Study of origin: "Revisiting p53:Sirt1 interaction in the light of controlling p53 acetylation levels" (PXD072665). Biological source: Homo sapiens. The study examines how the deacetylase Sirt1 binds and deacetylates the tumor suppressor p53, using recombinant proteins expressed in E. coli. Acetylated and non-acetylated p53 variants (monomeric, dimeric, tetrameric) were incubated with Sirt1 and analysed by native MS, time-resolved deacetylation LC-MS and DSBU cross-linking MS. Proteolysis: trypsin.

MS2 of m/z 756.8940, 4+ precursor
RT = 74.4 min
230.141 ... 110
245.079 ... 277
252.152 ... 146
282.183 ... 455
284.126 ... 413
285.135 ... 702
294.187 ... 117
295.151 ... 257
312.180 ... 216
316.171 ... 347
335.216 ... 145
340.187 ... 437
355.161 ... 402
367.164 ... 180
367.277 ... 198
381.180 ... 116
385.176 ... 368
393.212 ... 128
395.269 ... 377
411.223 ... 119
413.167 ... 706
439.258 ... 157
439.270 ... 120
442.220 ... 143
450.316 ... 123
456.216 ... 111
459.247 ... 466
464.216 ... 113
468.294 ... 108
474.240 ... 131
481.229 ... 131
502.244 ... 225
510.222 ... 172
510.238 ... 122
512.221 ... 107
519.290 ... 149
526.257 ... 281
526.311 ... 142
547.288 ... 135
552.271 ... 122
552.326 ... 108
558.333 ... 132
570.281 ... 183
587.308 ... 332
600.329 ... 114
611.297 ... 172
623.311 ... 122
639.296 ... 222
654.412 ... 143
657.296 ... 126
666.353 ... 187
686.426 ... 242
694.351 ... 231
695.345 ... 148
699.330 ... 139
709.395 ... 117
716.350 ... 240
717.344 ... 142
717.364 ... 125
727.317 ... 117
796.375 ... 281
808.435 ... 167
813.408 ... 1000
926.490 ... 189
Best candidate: PADEPLAIMKPEIVFFGENLPEQFHR, highly likely
Modifications: none; Calculated mass: 3023.5215 Da; Intensity explained: 57%; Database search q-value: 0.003; From protein: NAD-dependent protein deacetylase sirtuin-1 (SIRT1, Q96EB6); Protein's organism: Homo sapiens; Measured neutral mass: 3023.547 Da; Cleavage: one end was not made by the enzyme
Annotated peaks: int PLA at 282.183 | b3 at 284.126 | y2-NH3 at 295.151 | y2 at 312.180 | int AIM at 316.171 | int EPL at 340.187 | int PEQ at 355.161 | a4 at 385.176 | int PLAI at 395.269 | b4 at 413.167 | int PEIV at 439.258 | y3-NH3 at 442.220 | y3 at 459.247 | b5 at 510.222 | int PLAIM at 526.311 | y4-NH3 at 570.281 | y4 at 587.308 | b6 at 623.311 | int PEQFH at 639.296 | a7 at 666.353 | b7 at 694.351 | y5-NH3 at 699.330 | y5 at 716.350 | y6-NH3 at 796.375 | y6 at 813.408 | y7 at 926.490